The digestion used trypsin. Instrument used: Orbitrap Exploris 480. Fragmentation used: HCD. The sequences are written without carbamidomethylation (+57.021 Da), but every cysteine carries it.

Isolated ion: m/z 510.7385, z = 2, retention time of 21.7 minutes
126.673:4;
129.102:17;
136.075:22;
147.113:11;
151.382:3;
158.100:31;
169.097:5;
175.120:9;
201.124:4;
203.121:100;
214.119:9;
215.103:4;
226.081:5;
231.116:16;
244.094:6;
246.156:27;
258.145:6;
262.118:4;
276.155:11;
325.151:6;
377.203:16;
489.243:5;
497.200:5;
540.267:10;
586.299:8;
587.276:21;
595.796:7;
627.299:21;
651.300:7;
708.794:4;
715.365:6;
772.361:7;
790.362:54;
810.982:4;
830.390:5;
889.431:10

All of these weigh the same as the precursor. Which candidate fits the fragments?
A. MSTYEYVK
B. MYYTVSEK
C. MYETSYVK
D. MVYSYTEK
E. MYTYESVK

Choice D (MVYSYTEK). Matched b and y ions stand at 2 for A, 3 for B, 2 for C, 8 for D and 2 for E.

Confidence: 0.99
Peak assignments: {"y1-H2O": 129.10, "imm Y": 136.08, "y1": 147.11, "a2": 203.12, "b2": 231.12, "y2-H2O": 258.15, "y2": 276.16, "y3": 377.20, "y4": 540.27, "y5": 627.30, "y6": 790.36, "y7": 889.43}